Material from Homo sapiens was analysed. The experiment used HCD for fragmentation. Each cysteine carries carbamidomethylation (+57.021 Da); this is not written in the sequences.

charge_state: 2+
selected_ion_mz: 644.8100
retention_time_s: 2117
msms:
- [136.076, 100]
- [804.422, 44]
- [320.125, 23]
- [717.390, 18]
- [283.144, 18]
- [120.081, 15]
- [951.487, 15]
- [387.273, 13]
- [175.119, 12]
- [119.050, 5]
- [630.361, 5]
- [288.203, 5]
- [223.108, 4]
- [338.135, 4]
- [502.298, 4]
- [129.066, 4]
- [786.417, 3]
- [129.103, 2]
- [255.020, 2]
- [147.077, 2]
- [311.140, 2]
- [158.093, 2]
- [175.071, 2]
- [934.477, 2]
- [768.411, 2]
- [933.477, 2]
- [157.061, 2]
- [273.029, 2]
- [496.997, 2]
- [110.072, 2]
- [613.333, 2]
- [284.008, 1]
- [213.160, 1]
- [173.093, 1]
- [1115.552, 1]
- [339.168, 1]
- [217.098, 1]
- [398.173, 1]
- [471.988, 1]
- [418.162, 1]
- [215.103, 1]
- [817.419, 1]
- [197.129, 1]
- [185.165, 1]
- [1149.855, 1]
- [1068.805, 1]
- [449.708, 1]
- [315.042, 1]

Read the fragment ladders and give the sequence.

Precursor neutral mass is 1287.605 Da (m/z 644.8100, charge state 2+).

y ladder from the C-terminus, baseline water + proton = 19.018:
y1 175.119: +156.101 = R
y2 288.203: +113.084 = L/I
y3 387.273: +99.070 = V
y4 502.298: +115.025 = D
y5 630.361: +128.063 = Q
y6 717.390: +87.029 = S
y7 804.422: +87.032 = S
y8 951.487: +147.065 = F
Spacing between the final y ion and MH+: 337.13 = a gap, not read here

From a start of one proton (1.007), the b ions read from the N-terminal end:
b2 175.071: +174.064 = a gap consistent with S + S
b3 338.135: +163.064 = Y

Partial sequence: <174.064>YFSSQDVLR. Leu and Ile weigh the same, so both are written L.

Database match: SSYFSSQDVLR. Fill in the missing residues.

174.064 = SS (calculated 174.064)
The whole peptide comes to 1287.610 Da, against 1287.605 measured.

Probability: 0.99
Peak annotations: Y immonium 136.076; y7 804.422; b3-H2O 320.125; y6 717.390; YF-CO internal 283.144; F immonium 120.081; y8 951.487; y3 387.273; y1 175.119; y5 630.361; y2 288.203; b3 338.135; y4 502.298; y7-H2O 786.417; a2 147.077; YF internal 311.140; y1-NH3 158.093; b2 175.071; y8-H2O M+1 934.477; y8-H2O 933.477; b2-H2O 157.061; y5-NH3 613.333; VL internal 213.160; SYF internal 398.173; DV internal 215.103; VL-CO internal 185.165